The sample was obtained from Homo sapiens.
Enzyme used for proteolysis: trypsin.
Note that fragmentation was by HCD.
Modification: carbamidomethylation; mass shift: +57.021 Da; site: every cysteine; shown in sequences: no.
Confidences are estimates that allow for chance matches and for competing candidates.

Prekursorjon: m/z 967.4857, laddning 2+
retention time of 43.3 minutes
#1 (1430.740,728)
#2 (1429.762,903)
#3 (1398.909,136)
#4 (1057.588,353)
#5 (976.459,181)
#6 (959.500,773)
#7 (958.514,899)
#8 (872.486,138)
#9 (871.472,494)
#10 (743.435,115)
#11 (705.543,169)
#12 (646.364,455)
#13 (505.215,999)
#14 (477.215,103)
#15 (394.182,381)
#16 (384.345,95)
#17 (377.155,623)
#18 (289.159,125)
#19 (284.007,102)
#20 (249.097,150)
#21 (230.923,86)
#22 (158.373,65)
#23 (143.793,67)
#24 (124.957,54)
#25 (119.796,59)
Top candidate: [Gln->pyro-Glu]-QHQQPFQVSPQPFLNR - confident, 99%
Modified residues: cyclisation to pyroglutamate on the N-terminus
Chemical formula: C88H128N26O24
Calculated monoisotopic mass: 1932.9595 Da
Matched intensity: 67%
Precursor neutral mass: 1932.957 Da
Matched peaks:
b4: 505.215
y12: 1429.762
y8: 958.514
b3: 377.155
y7: 871.472
y5: 646.364
internal-HQQ: 394.182
y9: 1057.588
b8: 976.459
b2: 249.097
y2: 289.159